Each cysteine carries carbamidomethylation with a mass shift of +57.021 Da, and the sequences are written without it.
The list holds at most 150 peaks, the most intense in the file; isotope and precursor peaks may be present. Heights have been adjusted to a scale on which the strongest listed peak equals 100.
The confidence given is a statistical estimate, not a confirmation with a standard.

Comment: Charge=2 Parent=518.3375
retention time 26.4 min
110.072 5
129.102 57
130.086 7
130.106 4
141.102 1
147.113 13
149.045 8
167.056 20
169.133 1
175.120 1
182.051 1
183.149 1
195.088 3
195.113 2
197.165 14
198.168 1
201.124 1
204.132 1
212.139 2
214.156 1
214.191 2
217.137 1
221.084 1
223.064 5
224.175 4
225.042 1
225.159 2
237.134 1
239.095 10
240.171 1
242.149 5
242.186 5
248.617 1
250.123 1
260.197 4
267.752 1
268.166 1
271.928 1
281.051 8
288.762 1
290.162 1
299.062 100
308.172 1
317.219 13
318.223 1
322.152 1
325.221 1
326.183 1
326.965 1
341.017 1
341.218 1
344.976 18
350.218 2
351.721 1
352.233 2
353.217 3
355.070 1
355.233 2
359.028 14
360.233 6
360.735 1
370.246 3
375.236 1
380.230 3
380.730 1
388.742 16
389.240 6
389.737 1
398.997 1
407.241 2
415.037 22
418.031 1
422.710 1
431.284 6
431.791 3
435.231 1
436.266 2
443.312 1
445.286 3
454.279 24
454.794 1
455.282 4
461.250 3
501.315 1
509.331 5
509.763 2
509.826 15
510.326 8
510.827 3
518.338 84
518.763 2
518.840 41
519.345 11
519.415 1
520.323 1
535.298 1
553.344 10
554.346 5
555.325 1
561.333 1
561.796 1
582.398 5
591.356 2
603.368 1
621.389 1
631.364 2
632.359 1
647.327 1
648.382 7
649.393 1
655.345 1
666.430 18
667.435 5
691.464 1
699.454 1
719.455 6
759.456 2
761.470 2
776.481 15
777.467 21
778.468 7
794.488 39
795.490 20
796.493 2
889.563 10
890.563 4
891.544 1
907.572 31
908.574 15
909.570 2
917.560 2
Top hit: KIQLVHGLK - 99%
Modifications: none; Monoisotopic mass: 1034.6600 Da; Precursor error: +0.4 ppm; Bonds covered: 8 of 8; Source protein: Synaptotagmin-17 (SYT17, Q9BSW7); Residues: 362-370; Organism: Homo sapiens; Measured neutral mass: 1034.660 Da
Identified fragments: 147.113 is y1 | 260.197 is y2 | 317.219 is y3 | 454.279 is y4 | 553.344 is y5 | 666.430 is y6 | 794.488 is y7 | 907.572 is y8 | 242.186 is b2 | 370.246 is b3 | 582.398 is b5 | 719.455 is b6 | 360.233 is b6^2 | 776.481 is b7 | 388.742 is b7^2 | 889.563 is b8 | 445.286 is b8^2 | 129.102 is y1-18 | 130.086 is y1-17 | 436.266 is y4-18 | 777.467 is y7-17 | 224.175 is b2-18 | 225.159 is b2-17 | 352.233 is b3-18 | 353.217 is b3-17 | 351.721 is b6-17^2 | 759.456 is b7-17 | 380.230 is b7-17^2 | 214.191 is a2 | 691.464 is a6 | 509.331 is parent-18^2 | 509.826 is parent-17^2 | 518.338 is parent^2 | 195.088 is internal HG | 214.156 is internal IQ-28 | 237.134 is internal VH | 242.149 is internal IQ | 308.172 is internal HGL | 341.218 is internal QLV | 350.218 is internal LVH | 355.233 is internal IQL | 407.241 is internal LVHG | 110.072 is imm. H | 130.106 is y1-18 iso1 | 318.223 is y3 iso1 | 360.735 is b6^2 iso1 | 380.730 is b7-17^2 iso1 | 389.240 is b7^2 iso1 | 455.282 is y4 iso1 | 510.326 is parent-17^2 iso1 | 510.827 is parent-17^2 iso2 | 518.840 is parent^2 iso1 | 519.345 is parent^2 iso2 | 554.346 is y5 iso1 | 667.435 is y6 iso1 | 778.468 is y7-17 iso1 | 795.490 is y7 iso1 | 796.493 is y7 iso2 | 890.563 is b8 iso1 | 908.574 is y8 iso1 | 909.570 is y8 iso2

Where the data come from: Sampled organism(s): Homo sapiens. Precursor fragmentation: HCD.